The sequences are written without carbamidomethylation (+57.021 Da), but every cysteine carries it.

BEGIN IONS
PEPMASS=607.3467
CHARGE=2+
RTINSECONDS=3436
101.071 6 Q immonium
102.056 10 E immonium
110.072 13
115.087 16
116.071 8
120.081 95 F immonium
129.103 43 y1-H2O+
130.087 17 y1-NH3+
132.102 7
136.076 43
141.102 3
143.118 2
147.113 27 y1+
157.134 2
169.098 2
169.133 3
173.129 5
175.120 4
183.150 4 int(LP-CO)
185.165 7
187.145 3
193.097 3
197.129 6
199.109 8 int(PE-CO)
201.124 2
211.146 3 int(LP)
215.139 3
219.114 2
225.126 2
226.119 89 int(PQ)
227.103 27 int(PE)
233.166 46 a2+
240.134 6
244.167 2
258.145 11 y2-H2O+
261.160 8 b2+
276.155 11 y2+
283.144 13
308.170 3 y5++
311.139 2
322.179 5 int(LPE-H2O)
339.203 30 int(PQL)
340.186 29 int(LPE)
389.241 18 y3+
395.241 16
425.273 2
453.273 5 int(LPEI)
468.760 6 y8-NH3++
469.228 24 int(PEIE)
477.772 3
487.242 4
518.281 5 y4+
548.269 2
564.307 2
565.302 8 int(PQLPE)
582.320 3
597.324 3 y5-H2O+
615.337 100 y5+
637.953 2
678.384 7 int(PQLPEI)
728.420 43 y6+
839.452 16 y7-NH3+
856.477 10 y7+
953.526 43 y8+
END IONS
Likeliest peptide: IFPQLPEIEK
ID confidence: very high
Elemental formula: C58H92N12O16
Theoretical neutral mass: 1212.6754 Da
Bond coverage: 8 of 9
From protein: Signal peptidase I (lepB, A0A0B7GS14)
Protein positions: 119-128
Residues the ladder does not order: I1-F2

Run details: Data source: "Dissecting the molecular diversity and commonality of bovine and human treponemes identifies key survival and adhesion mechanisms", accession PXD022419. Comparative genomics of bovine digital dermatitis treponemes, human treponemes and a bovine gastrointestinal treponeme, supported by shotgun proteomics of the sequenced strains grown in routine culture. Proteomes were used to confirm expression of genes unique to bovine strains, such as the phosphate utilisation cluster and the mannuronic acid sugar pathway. Recorded for this sample: material: cell pellet. The digesting enzyme was trypsin. Recorded on Q Exactive.